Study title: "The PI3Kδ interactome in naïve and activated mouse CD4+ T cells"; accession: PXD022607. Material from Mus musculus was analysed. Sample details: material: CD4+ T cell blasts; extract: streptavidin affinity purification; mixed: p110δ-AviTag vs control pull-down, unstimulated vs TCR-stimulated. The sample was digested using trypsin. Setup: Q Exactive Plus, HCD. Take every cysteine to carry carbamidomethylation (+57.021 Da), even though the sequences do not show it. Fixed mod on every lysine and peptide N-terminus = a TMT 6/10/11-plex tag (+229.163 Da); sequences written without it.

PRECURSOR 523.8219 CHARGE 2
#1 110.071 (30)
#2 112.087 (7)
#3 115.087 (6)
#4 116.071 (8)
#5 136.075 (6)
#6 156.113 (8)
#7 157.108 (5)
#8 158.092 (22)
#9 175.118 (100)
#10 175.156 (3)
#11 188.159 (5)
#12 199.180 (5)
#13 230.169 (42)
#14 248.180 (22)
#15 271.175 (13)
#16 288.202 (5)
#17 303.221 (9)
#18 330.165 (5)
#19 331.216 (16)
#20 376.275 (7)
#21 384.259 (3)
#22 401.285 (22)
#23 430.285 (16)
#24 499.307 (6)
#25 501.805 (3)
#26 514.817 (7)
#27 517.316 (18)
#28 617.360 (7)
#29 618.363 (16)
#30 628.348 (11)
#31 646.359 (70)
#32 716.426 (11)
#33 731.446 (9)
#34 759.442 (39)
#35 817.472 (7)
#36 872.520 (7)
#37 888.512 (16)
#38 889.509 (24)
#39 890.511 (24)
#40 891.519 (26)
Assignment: TVSELLR (high, 98%)
PTMs: only the fixed ones
Chemical formula: C43[13C]4H84N11[15N]O14
Calculated monoisotopic mass: 1045.6334 Da
Backbone bonds with an ion: 6 of 6
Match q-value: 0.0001
Explained peaks: 175.118: y1; 646.359: b4; 230.169: cleaved tag; 759.442: b5; 401.285: y3; 158.092: y1-NH3; 517.316: b3; 430.285: b2; 618.363: a4; 331.216: b1; 271.175: y2-NH3; 628.348: b4-H2O; 716.426: y6; 731.446: a5; 303.221: a1; 617.360: y5; 112.087: immonium R-NH3; 514.817: precursor-H2O++; 872.520: b6; 499.307: b3-H2O; 157.108: y1-H2O; 330.165: int. SEL; 288.202: y2; 384.259: y3-NH3